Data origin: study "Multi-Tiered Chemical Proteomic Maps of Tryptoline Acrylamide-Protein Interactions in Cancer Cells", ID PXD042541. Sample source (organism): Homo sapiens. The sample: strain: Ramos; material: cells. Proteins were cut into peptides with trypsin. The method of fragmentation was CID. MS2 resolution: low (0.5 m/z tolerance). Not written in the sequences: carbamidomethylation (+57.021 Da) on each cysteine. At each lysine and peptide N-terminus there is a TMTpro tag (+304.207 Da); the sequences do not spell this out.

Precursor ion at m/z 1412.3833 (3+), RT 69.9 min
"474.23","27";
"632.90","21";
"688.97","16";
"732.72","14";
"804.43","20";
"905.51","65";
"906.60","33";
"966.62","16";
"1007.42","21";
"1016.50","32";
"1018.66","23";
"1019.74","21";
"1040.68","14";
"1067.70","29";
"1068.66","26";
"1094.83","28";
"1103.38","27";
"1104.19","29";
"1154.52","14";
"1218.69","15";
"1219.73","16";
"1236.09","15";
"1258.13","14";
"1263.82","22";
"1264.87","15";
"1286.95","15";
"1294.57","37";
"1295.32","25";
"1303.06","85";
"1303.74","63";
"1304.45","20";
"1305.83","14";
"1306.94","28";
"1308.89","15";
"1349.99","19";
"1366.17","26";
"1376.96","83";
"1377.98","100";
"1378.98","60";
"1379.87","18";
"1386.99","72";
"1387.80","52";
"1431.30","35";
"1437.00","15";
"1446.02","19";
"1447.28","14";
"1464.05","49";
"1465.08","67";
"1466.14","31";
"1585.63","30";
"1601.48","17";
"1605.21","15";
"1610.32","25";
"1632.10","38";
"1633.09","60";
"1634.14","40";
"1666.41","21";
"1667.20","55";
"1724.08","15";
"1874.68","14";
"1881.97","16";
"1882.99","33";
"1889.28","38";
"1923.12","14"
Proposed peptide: RPSFSSTPVISPAPNSTPANSNTNSNSSLITSQDAVER
Assignment confidence: probable, 90%
PTMs: only the fixed ones; Calculated monoisotopic mass: 4234.1063 Da; Matched intensity: 38%; Bond coverage: 15 of 37; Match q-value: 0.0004; From protein: Protein strawberry notch homolog 1 (SBNO1, A3KN83); Protein's organism: Homo sapiens; Observed mass: 4234.128 Da; Order not fixed by the main ion series: R1-S6, P8-V9, P12-A13, P14-T17, P18-N20, S21-N22, T23-N26, S28-L29, S32-D34, A35-R38
Annotated peaks: 1303.06 = y25^2, 1376.96 = b10, 1386.99 = y27^2, 905.51 = y8, 1464.05 = b11, 1632.10 = b13, 906.60 = y8 13C, 1016.50 = b17^2, 1067.70 = b7, 474.23 = y4, 1103.38 = y21^2, 1018.66 = y9, 1263.82 = b9, 804.43 = y7, 1446.02 = b11-H2O, 966.62 = b6, 688.97 = b10^2, 1264.87 = b9 13C, 1218.69 = y11, 1305.83 = y12, 1258.13 = b22^2, 1923.12 = y18, 732.72 = b11^2